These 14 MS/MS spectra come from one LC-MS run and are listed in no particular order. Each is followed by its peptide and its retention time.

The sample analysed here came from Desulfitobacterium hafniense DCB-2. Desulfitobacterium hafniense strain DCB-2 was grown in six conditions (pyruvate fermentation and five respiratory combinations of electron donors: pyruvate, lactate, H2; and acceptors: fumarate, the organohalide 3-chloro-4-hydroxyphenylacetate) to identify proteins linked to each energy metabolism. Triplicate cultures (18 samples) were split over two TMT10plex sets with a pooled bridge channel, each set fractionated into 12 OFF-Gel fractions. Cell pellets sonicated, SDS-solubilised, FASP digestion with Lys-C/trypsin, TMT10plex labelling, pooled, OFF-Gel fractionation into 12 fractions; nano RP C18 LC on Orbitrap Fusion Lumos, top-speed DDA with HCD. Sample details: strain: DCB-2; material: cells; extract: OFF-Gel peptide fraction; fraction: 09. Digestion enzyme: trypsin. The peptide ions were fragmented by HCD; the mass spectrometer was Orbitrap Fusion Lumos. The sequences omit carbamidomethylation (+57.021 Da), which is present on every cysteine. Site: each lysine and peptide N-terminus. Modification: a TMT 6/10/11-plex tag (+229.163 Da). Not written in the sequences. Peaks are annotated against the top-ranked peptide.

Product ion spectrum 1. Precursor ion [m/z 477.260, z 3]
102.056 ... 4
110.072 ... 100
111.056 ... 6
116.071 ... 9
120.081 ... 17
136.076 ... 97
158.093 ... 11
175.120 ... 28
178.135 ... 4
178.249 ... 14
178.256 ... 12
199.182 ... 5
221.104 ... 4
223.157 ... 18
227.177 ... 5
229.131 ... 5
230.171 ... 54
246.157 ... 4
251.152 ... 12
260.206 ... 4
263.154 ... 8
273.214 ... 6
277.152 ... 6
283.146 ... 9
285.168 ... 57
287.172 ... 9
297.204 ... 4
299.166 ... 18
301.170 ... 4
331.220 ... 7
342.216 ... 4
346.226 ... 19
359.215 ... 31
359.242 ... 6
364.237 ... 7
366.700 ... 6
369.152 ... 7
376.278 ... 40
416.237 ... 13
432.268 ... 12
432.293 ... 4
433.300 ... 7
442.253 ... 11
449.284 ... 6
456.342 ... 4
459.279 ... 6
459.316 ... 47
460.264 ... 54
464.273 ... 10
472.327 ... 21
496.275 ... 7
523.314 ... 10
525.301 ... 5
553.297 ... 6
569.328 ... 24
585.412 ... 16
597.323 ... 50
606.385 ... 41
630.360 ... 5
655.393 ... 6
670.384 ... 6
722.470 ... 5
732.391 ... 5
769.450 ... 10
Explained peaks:
  376.278 y1 +K
  523.314 y2 +M(ox)
  670.384 y3 +F
  359.215 b1 +E
  460.264 b2 +T
  597.323 b3 +H
  299.166 b3^2
  459.316 y2-64
  606.385 y3-64
  769.450 y4-64
  442.253 b2-18
  331.220 a1
  432.268 a2
  569.328 a3
  102.056 imm. E
  110.072 imm. H
  120.081 imm. F
  136.076 imm. Y
  230.171 whole tag
Plausible peptides: {"ETHYFM(ox)K": 0.99}
Retention time: 62.8 min

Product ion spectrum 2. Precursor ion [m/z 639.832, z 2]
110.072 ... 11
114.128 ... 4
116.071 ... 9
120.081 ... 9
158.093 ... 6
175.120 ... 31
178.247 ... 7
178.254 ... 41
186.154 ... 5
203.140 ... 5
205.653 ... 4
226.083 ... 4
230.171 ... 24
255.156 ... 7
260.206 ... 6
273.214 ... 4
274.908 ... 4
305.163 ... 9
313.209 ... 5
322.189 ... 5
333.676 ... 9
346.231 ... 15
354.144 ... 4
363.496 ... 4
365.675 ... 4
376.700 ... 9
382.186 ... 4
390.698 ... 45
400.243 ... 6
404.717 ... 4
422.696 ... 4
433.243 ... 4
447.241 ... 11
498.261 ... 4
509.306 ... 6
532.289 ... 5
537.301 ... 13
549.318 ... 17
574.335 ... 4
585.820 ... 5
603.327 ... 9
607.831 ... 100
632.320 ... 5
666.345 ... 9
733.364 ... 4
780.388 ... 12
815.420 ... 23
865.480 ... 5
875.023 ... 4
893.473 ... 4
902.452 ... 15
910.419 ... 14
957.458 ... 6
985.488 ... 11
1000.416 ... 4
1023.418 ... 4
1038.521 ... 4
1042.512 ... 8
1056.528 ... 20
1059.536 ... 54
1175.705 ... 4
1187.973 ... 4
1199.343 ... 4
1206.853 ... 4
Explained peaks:
  175.120 y1 +R
  322.189 y2 +F
  549.318 y4 +NL
  815.420 y6 +HE
  902.452 y7 +S
  365.675 b4^2
  422.696 b5^2 +N
  158.093 y1-17
  305.163 y2-17
  532.289 y4-17
  400.243 b2-64
  537.301 b3-64
  666.345 b4-64
  780.388 b5-64
  893.473 b6-64
  607.831 p-64^2
  354.144 int. SHE
  110.072 imm. H
  120.081 imm. F
  230.171 whole tag
Plausible peptides: {"M(ox)SHENLFR": 0.99}
Retention time: 55.2 min

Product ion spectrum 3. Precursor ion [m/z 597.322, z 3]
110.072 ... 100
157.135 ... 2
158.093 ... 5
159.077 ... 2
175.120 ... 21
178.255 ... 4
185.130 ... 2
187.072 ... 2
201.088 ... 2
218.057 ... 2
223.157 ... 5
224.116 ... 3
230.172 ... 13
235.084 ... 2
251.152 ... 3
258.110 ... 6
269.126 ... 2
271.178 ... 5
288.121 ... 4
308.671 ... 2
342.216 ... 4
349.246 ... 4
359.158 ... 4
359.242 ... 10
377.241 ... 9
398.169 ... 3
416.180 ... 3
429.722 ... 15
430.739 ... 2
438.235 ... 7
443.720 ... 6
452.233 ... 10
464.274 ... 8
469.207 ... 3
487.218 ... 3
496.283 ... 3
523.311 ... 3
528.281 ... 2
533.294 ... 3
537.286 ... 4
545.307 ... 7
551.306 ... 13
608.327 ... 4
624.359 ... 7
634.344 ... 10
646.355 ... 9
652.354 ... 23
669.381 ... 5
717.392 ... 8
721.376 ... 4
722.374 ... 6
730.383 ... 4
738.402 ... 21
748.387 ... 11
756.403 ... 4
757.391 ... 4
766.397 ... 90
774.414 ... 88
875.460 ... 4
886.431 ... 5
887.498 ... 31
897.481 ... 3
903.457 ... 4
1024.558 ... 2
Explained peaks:
  175.120 y1 +R
  359.242 y3 +AL
  545.307 y5 +GE
  646.355 y6 +T
  717.392 y7 +A
  774.414 y8 +G
  887.498 y9 +L
  1024.558 y10 +H
  377.241 b1 +F
  464.274 b2 +S
  551.306 b3 +S
  652.354 b4 +T
  766.397 b5 +N
  903.457 b6 +H
  452.233 b6^2
  537.286 b8^2 +LG
  158.093 y1-17
  271.178 y2-17
  342.216 y3-17
  528.281 y5-17
  756.403 y8-18
  757.391 y8-17
  533.294 b3-18
  634.344 b4-18
  748.387 b5-18
  886.431 b6-17
  443.720 b6-17^2
  349.246 a1
  523.311 a3
  624.359 a4
  738.402 a5
  875.460 a6
  157.135 int. AL-28
  159.077 int. TG
  185.130 int. AL
  187.072 int. GE
  201.088 int. EA
  223.157 int. HL-28
  251.152 int. HL
  258.110 int. GEA
  288.121 int. TGE
  359.158 int. ATGE
  110.072 imm. H
  230.172 whole tag
Plausible peptides: {"FSSTNHLGATGEALR": 0.99}
Retention time: 68.9 min

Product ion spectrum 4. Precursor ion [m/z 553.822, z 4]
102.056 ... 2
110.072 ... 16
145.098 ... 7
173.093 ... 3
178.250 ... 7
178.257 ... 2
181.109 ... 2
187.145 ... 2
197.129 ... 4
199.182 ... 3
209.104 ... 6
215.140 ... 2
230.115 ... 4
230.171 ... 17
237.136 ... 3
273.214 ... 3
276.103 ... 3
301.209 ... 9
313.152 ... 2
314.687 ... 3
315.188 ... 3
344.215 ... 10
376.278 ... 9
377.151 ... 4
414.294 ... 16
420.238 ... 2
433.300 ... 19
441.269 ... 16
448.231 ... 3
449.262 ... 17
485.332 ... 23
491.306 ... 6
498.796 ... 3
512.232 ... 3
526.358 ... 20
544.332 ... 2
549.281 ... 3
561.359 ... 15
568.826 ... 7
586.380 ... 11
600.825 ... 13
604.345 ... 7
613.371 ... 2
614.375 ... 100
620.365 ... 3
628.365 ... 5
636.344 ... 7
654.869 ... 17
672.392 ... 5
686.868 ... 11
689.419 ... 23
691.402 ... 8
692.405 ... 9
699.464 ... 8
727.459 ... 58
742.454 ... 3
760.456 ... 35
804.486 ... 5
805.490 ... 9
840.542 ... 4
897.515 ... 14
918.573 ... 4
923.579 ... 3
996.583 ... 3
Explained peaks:
  376.278 y1 +K
  433.300 y2 +G
  561.359 y3 +Q
  689.419 y4 +Q
  760.456 y5 +A
  897.515 y6 +H
  449.262 y6^2
  996.583 y7 +V
  498.796 y7^2
  600.825 y9^2 +GM(ox)
  636.344 y10^2 +A
  686.868 y11^2 +T
  301.209 b1 +A
  414.294 b2 +I
  485.332 b3 +A
  614.375 b4 +E
  727.459 b5 +L
  840.542 b6 +I
  544.332 y3-17
  672.392 y4-17
  568.826 y9-64^2
  604.345 y10-64^2
  654.869 y11-64^2
  923.579 b7-18
  273.214 a1
  586.380 a4
  699.464 a5
  145.098 int. TA-28
  173.093 int. TA
  181.109 int. HA-28
  187.145 int. IT-28
  197.129 int. IT-18
  209.104 int. HA
  215.140 int. IT
  230.115 int. TAG
  237.136 int. VH
  276.103 int. AGM(ox)
  377.151 int. TAGM(ox)
  102.056 imm. E
  110.072 imm. H
  230.171 whole tag
Plausible peptides: {"AIAELITAGM(ox)VHAQQGK": 0.99}
Retention time: 94.3 min

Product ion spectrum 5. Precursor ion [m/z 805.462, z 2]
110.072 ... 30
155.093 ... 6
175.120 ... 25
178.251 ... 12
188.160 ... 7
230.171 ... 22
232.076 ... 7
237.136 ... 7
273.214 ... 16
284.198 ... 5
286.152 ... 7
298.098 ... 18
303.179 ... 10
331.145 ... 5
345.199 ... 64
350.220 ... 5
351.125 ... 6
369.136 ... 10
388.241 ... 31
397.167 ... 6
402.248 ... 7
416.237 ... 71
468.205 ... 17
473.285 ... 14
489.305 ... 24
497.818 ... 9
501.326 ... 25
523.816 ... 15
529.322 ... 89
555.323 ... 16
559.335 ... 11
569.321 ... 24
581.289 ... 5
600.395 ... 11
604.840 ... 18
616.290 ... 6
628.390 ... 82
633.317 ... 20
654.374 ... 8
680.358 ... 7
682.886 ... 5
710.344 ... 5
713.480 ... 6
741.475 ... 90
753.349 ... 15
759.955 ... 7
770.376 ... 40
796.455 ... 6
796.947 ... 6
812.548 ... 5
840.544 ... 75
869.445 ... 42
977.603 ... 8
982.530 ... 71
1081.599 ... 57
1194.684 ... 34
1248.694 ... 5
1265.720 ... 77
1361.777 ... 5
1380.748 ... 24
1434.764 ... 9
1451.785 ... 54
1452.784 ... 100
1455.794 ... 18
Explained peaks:
  175.120 y1 +R
  303.179 y3 +GA
  402.248 y4 +V
  473.285 y5 +A
  633.317 y6 +C
  770.376 y7 +H
  869.445 y8 +V
  982.530 y9 +L
  1081.599 y10 +V
  1194.684 y11 +L
  1265.720 y12 +A
  345.199 b1 +D
  416.237 b2 +A
  529.322 b3 +L
  628.390 b4 +V
  741.475 b5 +L
  840.544 b6 +V
  977.603 b7 +H
  489.305 b7^2
  569.321 b8^2 +C
  604.840 b9^2 +A
  654.374 b10^2 +V
  682.886 b11^2 +G
  286.152 y3-17
  616.290 y6-17
  753.349 y7-17
  1248.694 y12-17
  388.241 a2
  501.326 a3
  600.395 a4
  713.480 a5
  812.548 a6
  796.455 p-18^2
  796.947 p-17^2
  232.076 int. CA
  237.136 int. VH
  284.198 int. ALV
  298.098 int. HC
  331.145 int. CAV
  350.220 int. LVH
  369.136 int. HCA
  397.167 int. VHC
  468.205 int. VHCA
  110.072 imm. H
  230.171 whole tag
Plausible peptides: {"DALVLVHCAVGAR": 0.99}
Retention time: 86.1 min

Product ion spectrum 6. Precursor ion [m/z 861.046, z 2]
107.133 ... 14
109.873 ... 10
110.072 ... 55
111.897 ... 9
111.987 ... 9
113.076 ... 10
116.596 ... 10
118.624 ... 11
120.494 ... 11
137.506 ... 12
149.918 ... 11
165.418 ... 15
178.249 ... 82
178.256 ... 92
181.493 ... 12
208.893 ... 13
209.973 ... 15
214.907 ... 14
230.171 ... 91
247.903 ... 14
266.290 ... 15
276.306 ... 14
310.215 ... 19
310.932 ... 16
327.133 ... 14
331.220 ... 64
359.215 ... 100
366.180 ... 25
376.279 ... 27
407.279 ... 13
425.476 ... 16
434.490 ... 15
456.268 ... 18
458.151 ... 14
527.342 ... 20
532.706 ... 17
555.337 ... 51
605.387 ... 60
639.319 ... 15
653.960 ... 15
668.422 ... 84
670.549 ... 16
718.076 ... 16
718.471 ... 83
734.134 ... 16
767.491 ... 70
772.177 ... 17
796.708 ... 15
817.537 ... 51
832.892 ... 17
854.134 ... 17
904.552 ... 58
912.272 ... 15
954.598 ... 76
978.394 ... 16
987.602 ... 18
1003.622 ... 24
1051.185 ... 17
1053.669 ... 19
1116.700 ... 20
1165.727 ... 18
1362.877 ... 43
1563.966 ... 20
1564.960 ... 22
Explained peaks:
  376.279 y1 +K
  605.387 y3 +TQ
  718.471 y4 +L
  817.537 y5 +V
  954.598 y6 +H
  1053.669 y7 +V
  527.342 y7^2
  1362.877 y10 +PVL
  359.215 b1 +E
  456.268 b2 +P
  555.337 b3 +V
  668.422 b4 +L
  767.491 b5 +V
  904.552 b6 +H
  1003.622 b7 +V
  1116.700 b8 +L
  331.220 a1
  310.215 int. PVL
  110.072 imm. H
  230.171 whole tag
Plausible peptides: {"EPVLVHVLTQK": 0.99}
Retention time: 95.0 min

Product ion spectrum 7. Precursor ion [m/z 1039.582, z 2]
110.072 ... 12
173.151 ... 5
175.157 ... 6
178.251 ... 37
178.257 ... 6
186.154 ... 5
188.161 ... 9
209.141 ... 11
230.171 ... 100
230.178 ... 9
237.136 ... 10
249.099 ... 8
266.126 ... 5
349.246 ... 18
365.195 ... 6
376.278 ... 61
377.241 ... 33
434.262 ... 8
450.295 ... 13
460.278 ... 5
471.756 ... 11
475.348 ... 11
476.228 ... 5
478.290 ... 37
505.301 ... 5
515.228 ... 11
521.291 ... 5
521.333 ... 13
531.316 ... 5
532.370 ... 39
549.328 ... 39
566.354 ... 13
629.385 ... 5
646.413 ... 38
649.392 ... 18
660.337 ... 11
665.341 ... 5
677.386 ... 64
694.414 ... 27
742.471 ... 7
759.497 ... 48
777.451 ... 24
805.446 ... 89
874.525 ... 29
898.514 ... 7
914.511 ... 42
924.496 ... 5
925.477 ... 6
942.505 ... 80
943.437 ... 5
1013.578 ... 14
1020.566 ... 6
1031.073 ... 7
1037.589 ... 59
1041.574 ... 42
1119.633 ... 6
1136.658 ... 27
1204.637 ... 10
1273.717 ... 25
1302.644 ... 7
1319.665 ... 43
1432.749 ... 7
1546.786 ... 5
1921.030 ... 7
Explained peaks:
  376.278 y1 +K
  475.348 y2 +V
  532.370 y3 +G
  646.413 y4 +N
  759.497 y5 +I
  874.525 y6 +D
  1037.589 y7 +Y
  1136.658 y8 +V
  1273.717 y9 +H
  377.241 b1 +F
  478.290 b2 +T
  549.328 b3 +A
  677.386 b4 +Q
  805.446 b5 +Q
  942.505 b6 +H
  1041.574 b7 +V
  521.291 b7^2
  1204.637 b8 +Y
  1319.665 b9 +D
  660.337 b9^2
  1432.749 b10 +I
  1546.786 b11 +N
  629.385 y4-17
  742.471 y5-17
  1020.566 y7-17
  1119.633 y8-17
  460.278 b2-18
  531.316 b3-18
  924.496 b6-18
  925.477 b6-17
  1302.644 b9-17
  349.246 a1
  450.295 a2
  521.333 a3
  649.392 a4
  777.451 a5
  914.511 a6
  1013.578 a7
  1031.073 p-17^2
  209.141 int. HV-28
  237.136 int. HV
  266.126 int. QH
  365.195 int. QHV
  515.228 int. HVYD
  110.072 imm. H
  230.171 whole tag
Plausible peptides: {"FTAQQHVYDINGVK": 0.99}
Retention time: 79.7 min

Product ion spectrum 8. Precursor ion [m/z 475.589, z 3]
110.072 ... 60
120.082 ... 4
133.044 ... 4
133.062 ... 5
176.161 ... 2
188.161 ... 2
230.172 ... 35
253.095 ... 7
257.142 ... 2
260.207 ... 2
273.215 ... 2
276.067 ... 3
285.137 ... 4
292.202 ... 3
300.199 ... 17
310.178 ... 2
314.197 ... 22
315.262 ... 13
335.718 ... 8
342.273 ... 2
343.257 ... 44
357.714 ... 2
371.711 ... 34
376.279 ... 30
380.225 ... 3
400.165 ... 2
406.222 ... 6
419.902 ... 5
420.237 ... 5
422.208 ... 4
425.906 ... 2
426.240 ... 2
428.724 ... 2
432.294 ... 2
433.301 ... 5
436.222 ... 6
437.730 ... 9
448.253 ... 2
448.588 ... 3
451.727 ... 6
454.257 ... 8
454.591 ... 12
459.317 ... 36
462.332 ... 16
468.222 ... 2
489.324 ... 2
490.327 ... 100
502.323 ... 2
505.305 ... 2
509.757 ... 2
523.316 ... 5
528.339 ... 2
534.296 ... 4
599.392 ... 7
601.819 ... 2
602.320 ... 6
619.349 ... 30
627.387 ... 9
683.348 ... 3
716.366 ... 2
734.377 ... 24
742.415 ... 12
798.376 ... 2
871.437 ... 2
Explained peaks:
  376.279 y1 +K
  523.316 y2 +M(ox)
  683.348 y3 +C
  798.376 y4 +D
  468.222 y5^2 +H
  343.257 b1 +L
  490.327 b2 +F
  627.387 b3 +H
  314.197 b3^2
  742.415 b4 +D
  371.711 b4^2
  451.727 b5^2 +C
  459.317 y2-64
  505.305 y2-18
  619.349 y3-64
  734.377 y4-64
  871.437 y5-64
  436.222 y5-64^2
  315.262 a1
  462.332 a2
  599.392 a3
  454.257 p-64^3
  253.095 int. HD
  257.142 int. FH-28
  276.067 int. DC
  285.137 int. FH
  400.165 int. FHD
  110.072 imm. H
  120.082 imm. F
  133.044 imm. C(cam)
  230.172 whole tag
  454.591 p-64^3 iso1
Plausible peptides: {"LFHDCM(ox)K": 0.99}
Retention time: 66.5 min

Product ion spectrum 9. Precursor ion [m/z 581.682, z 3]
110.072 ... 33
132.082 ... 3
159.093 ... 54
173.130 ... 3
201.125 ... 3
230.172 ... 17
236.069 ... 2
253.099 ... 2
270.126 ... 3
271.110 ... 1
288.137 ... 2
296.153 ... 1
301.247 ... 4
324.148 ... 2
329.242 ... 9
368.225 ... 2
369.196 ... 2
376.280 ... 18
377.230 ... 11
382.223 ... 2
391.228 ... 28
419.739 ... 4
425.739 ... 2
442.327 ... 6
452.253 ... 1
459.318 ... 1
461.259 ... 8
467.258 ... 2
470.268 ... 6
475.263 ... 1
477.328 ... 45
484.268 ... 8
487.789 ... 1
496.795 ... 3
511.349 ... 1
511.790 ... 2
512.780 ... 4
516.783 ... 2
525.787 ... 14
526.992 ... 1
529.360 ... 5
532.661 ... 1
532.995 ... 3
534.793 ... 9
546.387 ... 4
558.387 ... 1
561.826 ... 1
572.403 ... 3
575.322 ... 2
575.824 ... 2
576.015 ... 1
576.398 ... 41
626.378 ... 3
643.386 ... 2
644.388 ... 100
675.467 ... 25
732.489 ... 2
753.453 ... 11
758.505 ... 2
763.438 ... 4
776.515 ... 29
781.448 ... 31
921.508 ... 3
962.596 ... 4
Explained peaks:
  376.280 y1 +K
  477.328 y2 +T
  576.398 y3 +V
  675.467 y4 +V
  776.515 y5 +T
  962.596 y6 +W
  329.242 b1 +V
  442.327 b2 +L
  529.360 b3 +S
  644.388 b4 +D
  781.448 b5 +H
  391.228 b5^2
  484.268 b6^2 +W
  534.793 b7^2 +T
  459.318 y2-18
  558.387 y3-18
  758.505 y5-18
  511.349 b3-18
  626.378 b4-18
  763.438 b5-18
  382.223 b5-18^2
  475.263 b6-18^2
  525.787 b7-18^2
  575.322 b8-18^2
  301.247 a1
  753.453 a5
  173.130 int. LS-28
  201.125 int. LS
  270.126 int. WT-18
  288.137 int. WT
  296.153 int. HW-28
  324.148 int. HW
  110.072 imm. H
  159.093 imm. W
  230.172 whole tag
  575.824 b8-18^2 iso1
Plausible peptides: {"VLSDHWTVVTK": 0.99}
Retention time: 88.2 min

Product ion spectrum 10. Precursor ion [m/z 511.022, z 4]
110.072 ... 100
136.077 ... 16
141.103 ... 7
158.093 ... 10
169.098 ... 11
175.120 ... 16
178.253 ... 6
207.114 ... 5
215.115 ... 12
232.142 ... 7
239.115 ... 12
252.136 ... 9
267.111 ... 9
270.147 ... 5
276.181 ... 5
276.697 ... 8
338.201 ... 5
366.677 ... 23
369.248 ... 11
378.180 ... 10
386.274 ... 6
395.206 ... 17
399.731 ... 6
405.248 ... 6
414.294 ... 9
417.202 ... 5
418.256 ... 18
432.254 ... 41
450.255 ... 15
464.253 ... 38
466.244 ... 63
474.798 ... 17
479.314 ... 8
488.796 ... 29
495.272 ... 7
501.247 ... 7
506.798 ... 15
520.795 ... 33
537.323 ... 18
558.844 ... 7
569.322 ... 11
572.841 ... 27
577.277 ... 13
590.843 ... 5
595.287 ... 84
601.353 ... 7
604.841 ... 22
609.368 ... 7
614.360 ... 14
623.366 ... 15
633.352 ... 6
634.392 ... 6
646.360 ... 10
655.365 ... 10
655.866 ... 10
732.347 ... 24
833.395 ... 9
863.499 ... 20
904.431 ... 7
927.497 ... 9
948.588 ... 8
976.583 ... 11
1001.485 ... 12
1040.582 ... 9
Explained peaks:
  175.120 y1 +R
  232.142 y2 +G
  395.206 y3 +Y
  466.244 y4 +A
  595.287 y5 +E
  732.347 y6 +H
  366.677 y6^2
  833.395 y7 +T
  417.202 y7^2
  904.431 y8 +A
  1001.485 y9 +P
  501.247 y9^2
  386.274 b1 +R
  399.731 b5^2
  927.497 b6 +E
  464.253 b6^2
  1040.582 b7 +I
  520.795 b7^2
  569.322 b8^2 +P
  604.841 b9^2 +A
  655.365 b10^2 +T
  158.093 y1-17
  215.115 y2-17
  378.180 y3-17
  577.277 y5-18
  634.392 b4-17
  863.499 b6-64
  976.583 b7-64
  646.360 b10-18^2
  141.103 int. PA-28
  169.098 int. PA
  239.115 int. TH
  252.136 int. PAT-18
  267.111 int. HE
  270.147 int. PAT
  110.072 imm. H
  136.077 imm. Y
  655.866 b10^2 iso1
Plausible peptides: {"RPPAM(ox)EIPATHEAYGR": 0.99}
Retention time: 56.0 min

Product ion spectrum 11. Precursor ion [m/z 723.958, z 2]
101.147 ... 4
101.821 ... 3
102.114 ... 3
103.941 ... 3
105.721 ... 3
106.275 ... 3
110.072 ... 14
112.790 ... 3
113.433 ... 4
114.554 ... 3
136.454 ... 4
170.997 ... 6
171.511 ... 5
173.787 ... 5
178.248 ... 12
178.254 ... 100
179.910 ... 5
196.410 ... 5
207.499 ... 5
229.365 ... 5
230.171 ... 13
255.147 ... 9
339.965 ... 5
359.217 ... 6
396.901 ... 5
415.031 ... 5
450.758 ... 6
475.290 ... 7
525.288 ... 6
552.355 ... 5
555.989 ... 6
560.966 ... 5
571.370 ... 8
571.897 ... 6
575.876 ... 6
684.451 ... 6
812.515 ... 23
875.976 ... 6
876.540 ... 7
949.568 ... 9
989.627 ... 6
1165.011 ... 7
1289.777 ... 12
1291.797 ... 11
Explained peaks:
  876.540 y7
  989.627 y8 +L
  359.217 b1 +E
  571.370 b3 +VL
  684.451 b4 +L
  812.515 b5 +Q
  949.568 b6 +H
  475.290 b6^2
  255.147 y2-17
  110.072 imm. H
  230.171 whole tag
Plausible peptides: {"EVLLQHLLPR": 0.99}
Retention time: 96.3 min

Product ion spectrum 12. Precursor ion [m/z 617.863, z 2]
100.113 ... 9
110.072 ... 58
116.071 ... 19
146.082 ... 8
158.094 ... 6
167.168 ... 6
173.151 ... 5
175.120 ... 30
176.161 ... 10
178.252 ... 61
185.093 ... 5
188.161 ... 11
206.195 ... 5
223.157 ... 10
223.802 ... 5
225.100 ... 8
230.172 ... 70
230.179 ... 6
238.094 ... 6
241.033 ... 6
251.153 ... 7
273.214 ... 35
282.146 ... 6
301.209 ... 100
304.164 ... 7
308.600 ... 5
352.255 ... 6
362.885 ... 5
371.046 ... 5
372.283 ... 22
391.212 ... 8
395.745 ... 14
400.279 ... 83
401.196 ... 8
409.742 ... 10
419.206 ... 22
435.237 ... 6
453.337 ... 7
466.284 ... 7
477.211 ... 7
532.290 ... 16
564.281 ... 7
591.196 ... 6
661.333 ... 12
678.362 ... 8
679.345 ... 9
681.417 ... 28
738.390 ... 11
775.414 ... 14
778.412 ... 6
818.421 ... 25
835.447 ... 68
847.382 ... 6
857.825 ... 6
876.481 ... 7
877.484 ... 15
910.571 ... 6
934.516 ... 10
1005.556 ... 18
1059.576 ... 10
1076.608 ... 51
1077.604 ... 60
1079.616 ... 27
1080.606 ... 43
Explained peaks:
  175.120 y1 +R
  304.164 y2 +E
  738.390 y6
  835.447 y7 +P
  934.516 y8 +V
  301.209 b1 +A
  400.279 b2 +V
  681.417 b5 +PPS
  409.742 b6^2 +H
  466.284 b7^2 +I
  158.094 y1-17
  818.421 y7-17
  273.214 a1
  372.283 a2
  185.093 int. PS
  223.157 int. HI-28
  225.100 int. SH
  251.153 int. HI
  282.146 int. PPS
  419.206 int. PPSH
  435.237 int. PSHI
  532.290 int. PPSHI
  564.281 int. PSHIE
  661.333 int. PPSHIE
  110.072 imm. H
  230.172 whole tag
Plausible peptides: {"AVPPSHIER": 0.99}
Retention time: 51.8 min

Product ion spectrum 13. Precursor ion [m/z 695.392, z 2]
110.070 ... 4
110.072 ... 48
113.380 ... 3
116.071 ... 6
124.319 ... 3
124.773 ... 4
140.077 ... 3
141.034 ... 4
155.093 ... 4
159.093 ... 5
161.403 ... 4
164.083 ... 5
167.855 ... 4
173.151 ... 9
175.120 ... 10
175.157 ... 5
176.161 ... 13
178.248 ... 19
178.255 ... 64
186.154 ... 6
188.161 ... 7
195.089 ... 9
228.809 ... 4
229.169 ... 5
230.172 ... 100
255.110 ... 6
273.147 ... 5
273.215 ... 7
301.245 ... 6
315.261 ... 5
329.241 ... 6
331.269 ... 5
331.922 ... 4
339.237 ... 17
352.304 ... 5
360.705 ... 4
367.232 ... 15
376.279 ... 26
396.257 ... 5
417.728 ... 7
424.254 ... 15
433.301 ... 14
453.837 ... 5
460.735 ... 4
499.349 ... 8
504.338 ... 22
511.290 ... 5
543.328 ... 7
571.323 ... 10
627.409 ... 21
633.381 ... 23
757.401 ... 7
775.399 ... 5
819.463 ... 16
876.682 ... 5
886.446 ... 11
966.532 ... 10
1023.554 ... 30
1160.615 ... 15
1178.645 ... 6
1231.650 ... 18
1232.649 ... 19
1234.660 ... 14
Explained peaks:
  376.279 y1 +K
  433.301 y2 +G
  504.338 y3 +A
  633.381 y4 +E
  819.463 y5 +W
  966.532 y6 +F
  1023.554 y7 +G
  367.232 b1 +H
  424.254 b2 +G
  571.323 b3 +F
  757.401 b4 +W
  886.446 b5 +E
  339.237 a1
  396.257 a2
  543.328 a3
  110.072 imm. H
  159.093 imm. W
  230.172 whole tag
Plausible peptides: {"HGFWEAGK": 0.99}
Retention time: 72.0 min

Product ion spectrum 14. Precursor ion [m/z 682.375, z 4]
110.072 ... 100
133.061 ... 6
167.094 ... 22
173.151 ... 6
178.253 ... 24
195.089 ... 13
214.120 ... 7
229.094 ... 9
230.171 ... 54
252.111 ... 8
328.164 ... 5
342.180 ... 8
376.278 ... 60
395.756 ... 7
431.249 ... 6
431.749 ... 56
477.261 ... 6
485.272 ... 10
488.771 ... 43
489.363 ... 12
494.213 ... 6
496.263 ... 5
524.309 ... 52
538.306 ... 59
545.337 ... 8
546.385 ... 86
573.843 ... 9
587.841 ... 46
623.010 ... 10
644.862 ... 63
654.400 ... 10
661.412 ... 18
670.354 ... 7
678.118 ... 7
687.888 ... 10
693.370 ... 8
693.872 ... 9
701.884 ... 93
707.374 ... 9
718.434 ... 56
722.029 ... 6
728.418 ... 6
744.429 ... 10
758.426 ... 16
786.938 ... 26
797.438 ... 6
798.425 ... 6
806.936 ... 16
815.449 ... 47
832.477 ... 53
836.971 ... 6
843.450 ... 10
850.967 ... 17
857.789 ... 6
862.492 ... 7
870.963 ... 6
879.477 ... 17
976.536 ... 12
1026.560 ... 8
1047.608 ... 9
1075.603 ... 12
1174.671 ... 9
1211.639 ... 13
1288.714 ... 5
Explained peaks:
  376.278 y1 +K
  489.363 y2 +I
  546.385 y3 +G
  661.412 y4 +D
  718.434 y5 +G
  832.477 y6 +N
  485.272 y7^2 +H
  1026.560 y8 +G
  1211.639 y11 +GGA
  862.492 b3 +CKD
  431.749 b3^2
  976.536 b4 +N
  488.771 b4^2
  1075.603 b5 +V
  538.306 b5^2
  1174.671 b6 +V
  587.841 b6^2
  1288.714 b7 +N
  644.862 b7^2
  701.884 b8^2 +N
  758.426 b9^2 +L
  786.938 b10^2 +G
  815.449 b11^2 +G
  850.967 b12^2 +A
  879.477 b13^2 +G
  670.354 b15^3 +HN
  693.370 b8-17^2
  806.936 b11-17^2
  870.963 b13-17^2
  1047.608 a5
  678.118 p-17^4
  167.094 int. GH-28
  195.089 int. GH
  214.120 int. NV
  229.094 int. NN
  252.111 int. HN
  328.164 int. VNN
  342.180 int. NNL
  110.072 imm. H
  230.171 whole tag
  693.872 b8-17^2 iso1
Plausible peptides: {"CKDNVVNNLGGAGHNGDGIK": 0.99}
Retention time: 69.5 min